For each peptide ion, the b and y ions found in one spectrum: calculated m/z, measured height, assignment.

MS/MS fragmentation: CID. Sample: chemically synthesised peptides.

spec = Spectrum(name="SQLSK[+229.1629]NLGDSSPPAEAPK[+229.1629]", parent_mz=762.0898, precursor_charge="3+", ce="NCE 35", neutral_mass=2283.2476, mz=np.array([372.726, 376.276, 421.253, 469.779, 473.328, 513.295, 544.366, 586.827, 630.343, 642.835, 673.408, 699.377, 722.386, 744.445, 806.431, 841.498, 870.952, 887.515, 906.470, 938.551, 978.544, 1000.599, 1025.583, 1057.620, 1172.647, 1259.679, 1346.711]), intensity=np.array([3, 7, 3, 100, 34, 5, 16, 3, 3, 3, 19, 2, 7, 14, 5, 17, 16, 2, 22, 29, 7, 3, 3, 2, 2, 2, 36]), label=["y5^2+", "y1", "y6^2+", "y7^2+", "y2", "y8^2+", "y3", "b9^2+", "b10^2+", "y11^2+", "y4", "y12^2+", "b12^2+", "y5", "b14^2+", "y6", "b15^2+", "b6", "b16^2+", "y7", "y15^2+", "b7", "y8", "b8", "b9", "b10", "b11"])

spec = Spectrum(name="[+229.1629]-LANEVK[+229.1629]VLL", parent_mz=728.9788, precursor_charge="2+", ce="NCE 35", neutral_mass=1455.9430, mz=np.array([343.254, 344.254, 414.291, 528.334, 557.855, 606.889, 657.377, 663.431, 701.512, 756.445, 800.581, 929.623, 1043.666, 1113.703, 1114.703]), intensity=np.array([10, 1, 8, 5, 57, 100, 17, 77, 12, 9, 13, 4, 12, 2, 19]), label=["b1", "y3", "b2", "b3", "y8^2+", "b7^2+", "b4", "b8^2+", "y4", "b5", "y5", "y6", "y7", "b6", "y8"])

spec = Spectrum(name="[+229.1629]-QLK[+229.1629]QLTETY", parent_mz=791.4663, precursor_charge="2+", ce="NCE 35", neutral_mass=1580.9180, mz=np.array([283.129, 358.229, 471.313, 478.818, 513.219, 535.360, 585.884, 650.405, 700.929, 828.571, 956.629, 1069.713, 1111.620, 1170.761, 1224.704, 1299.804]), intensity=np.array([1, 8, 5, 25, 2, 32, 35, 100, 46, 7, 5, 6, 7, 2, 8, 2]), label=["y2", "b1", "b2", "b4^2+", "y4", "b5^2+", "b6^2+", "b7^2+", "b8^2+", "b3", "b4", "b5", "y7", "b6", "y8", "b7"])

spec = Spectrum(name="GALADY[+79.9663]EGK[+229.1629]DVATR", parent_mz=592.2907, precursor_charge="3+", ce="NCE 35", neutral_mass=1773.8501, mz=np.array([175.119, 242.150, 276.167, 313.187, 347.204, 428.214, 446.272, 459.782, 488.293, 552.814, 561.299, 607.786, 665.300, 671.244, 674.329, 714.834, 731.842, 750.353, 767.361, 800.286, 800.877, 823.903, 857.308]), intensity=np.array([2, 7, 4, 7, 20, 4, 11, 4, 19, 16, 24, 6, 17, 2, 22, 22, 81, 8, 100, 4, 6, 8, 2]), label=["y1", "b3", "y2", "b4", "y3", "b5", "y4", "y6^2+", "y7^2+", "y8^2+", "y5", "b9^2+", "b10^2+", "b6", "y9^2+", "b11^2+", "y10^2+", "b12^2+", "y11^2+", "b7", "b13^2+", "y12^2+", "b8"])

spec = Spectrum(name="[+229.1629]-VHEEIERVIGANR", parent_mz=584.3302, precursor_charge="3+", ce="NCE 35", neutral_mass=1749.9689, mz=np.array([175.119, 233.652, 289.162, 298.174, 329.239, 360.199, 362.695, 393.241, 417.220, 419.237, 457.762, 466.298, 483.758, 514.304, 530.305, 561.809, 595.340, 611.343, 629.373, 643.347, 667.885, 696.396, 711.876, 724.383, 731.914, 785.474, 788.936, 837.467, 966.509]), intensity=np.array([6, 2, 1, 7, 16, 2, 26, 41, 22, 11, 5, 22, 10, 84, 25, 47, 23, 19, 28, 10, 14, 19, 64, 44, 28, 2, 100, 8, 15]), label=["y1", "b2^2+", "y2", "b3^2+", "b1", "y3", "b4^2+", "y7^2+", "y4", "b5^2+", "y8^2+", "b2", "b6^2+", "y9^2+", "y5", "b7^2+", "b3", "b8^2+", "y6", "y11^2+", "b9^2+", "b10^2+", "y12^2+", "b4", "b11^2+", "y7", "b12^2+", "b5", "b6"])

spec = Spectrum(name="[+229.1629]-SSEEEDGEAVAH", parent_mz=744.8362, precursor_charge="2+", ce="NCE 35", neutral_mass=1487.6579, mz=np.array([227.114, 317.202, 326.182, 397.219, 404.234, 414.180, 526.262, 533.277, 543.223, 583.283, 586.739, 662.319, 698.310, 791.362, 827.353, 906.389, 956.396, 963.410, 1092.453, 1163.490, 1172.470, 1262.559, 1333.596]), intensity=np.array([14, 1, 5, 8, 2, 1, 2, 9, 2, 40, 4, 19, 10, 22, 4, 79, 4, 11, 28, 45, 2, 75, 100]), label=["y2", "b1", "y3", "y4", "b2", "y8^2+", "y5", "b3", "y10^2+", "y6", "y11^2+", "b4", "y7", "b5", "y8", "b6", "y9", "b7", "b8", "b9", "y11", "b10", "b11"])

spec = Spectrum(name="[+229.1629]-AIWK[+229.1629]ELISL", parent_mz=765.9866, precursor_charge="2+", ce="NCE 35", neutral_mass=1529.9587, mz=np.array([301.207, 414.291, 479.318, 543.839, 600.371, 656.923, 700.439, 931.603, 957.629, 1086.671, 1117.682, 1199.755, 1230.766, 1312.839]), intensity=np.array([5, 7, 7, 42, 81, 100, 35, 5, 2, 1, 11, 2, 6, 1]), label=["b1", "b2", "b4^2+", "b5^2+", "b3", "b7^2+", "b8^2+", "y6", "b4", "b5", "y7", "b6", "y8", "b7"])